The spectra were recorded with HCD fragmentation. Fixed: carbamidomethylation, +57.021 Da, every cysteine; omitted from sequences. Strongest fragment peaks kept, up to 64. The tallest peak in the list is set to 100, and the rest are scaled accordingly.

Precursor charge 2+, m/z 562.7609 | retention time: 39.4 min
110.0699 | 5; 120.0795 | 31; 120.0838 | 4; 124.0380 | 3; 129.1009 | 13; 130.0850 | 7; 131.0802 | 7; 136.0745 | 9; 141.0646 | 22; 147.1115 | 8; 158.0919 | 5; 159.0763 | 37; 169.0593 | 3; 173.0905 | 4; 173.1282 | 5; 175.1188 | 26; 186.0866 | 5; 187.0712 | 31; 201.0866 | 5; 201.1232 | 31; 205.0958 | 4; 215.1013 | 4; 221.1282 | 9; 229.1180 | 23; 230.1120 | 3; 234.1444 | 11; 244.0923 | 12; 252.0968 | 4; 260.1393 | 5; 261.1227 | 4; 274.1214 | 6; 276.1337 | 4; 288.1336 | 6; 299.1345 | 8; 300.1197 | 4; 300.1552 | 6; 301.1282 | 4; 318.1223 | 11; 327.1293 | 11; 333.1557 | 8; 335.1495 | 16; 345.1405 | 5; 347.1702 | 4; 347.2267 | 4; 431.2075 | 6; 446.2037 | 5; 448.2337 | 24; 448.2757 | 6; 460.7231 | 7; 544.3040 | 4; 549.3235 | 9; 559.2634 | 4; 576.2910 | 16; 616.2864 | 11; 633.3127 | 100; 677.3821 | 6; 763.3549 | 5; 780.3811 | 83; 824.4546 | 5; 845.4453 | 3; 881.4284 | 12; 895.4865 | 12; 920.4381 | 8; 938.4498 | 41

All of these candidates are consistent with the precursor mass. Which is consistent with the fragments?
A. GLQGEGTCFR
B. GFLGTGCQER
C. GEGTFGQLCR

Result: C, GEGTFGQLCR. Ion types: b and y; matched: 1 for A, 4 for B and 11 for C.

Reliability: high
Fragment annotation: y1 +R = 175.1188, y2 +C = 335.1495, y3 +L = 448.2337, y4 +Q = 576.2910, y5 +G = 633.3127, y6 +F = 780.3811, y7 +T = 881.4284, y8 +G = 938.4498, b2 +GE = 187.0712, b3 +G = 244.0923, b4 +T = 345.1405, y1-NH3 = 158.0919, y2-NH3 = 318.1223, y3-NH3 = 431.2075, y4-NH3 = 559.2634, y5-NH3 = 616.2864, y6-NH3 = 763.3549, y8-H2O = 920.4381, y8-H2O++ = 460.7231, b2-H2O = 169.0593, b4-H2O = 327.1293, a2 = 159.0763, internal GQ = 186.0866, internal FG = 205.0958, internal LC = 274.1214, internal FGQ = 333.1557, immonium F = 120.0795